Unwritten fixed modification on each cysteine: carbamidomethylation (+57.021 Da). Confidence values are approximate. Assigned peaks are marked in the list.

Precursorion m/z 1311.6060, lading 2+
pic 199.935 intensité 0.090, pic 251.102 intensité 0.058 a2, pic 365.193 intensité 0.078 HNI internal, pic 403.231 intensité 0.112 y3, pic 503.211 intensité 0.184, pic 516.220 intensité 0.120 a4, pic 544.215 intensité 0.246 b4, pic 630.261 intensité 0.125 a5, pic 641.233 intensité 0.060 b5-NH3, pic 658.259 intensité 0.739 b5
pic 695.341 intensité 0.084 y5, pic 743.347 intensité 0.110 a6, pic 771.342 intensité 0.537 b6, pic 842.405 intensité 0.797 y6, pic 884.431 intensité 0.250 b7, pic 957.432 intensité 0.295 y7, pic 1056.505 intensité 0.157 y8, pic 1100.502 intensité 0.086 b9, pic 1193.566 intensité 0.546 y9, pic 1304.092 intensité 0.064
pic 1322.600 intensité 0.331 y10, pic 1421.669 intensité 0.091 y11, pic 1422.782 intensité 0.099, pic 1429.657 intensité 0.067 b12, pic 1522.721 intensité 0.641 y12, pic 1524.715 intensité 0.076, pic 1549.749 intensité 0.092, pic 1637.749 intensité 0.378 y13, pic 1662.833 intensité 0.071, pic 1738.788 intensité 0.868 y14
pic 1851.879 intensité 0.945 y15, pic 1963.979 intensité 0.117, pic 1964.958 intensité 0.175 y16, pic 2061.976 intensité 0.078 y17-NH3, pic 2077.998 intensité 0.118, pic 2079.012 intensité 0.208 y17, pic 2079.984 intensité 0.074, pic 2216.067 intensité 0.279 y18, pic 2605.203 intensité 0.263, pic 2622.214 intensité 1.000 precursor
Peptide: DYQHNIITDTVEHVDFYEVER
Estimated confidence: firm
Elemental formula: C116H168N30O40 | Theoretical neutral mass: 2621.2034 Da | Share of listed intensity explained: 88% | Bonds covered: 15 of 20 | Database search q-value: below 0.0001 | Order not shown by the fragments: D1-Q3, Y17-E18, V19-R21

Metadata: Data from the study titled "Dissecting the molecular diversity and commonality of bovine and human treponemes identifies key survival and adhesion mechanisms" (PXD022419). Sample conditions: organism: Treponema phagedenis; material: cell pellet. Protein digestion was performed with trypsin. Instrument | Q Exactive.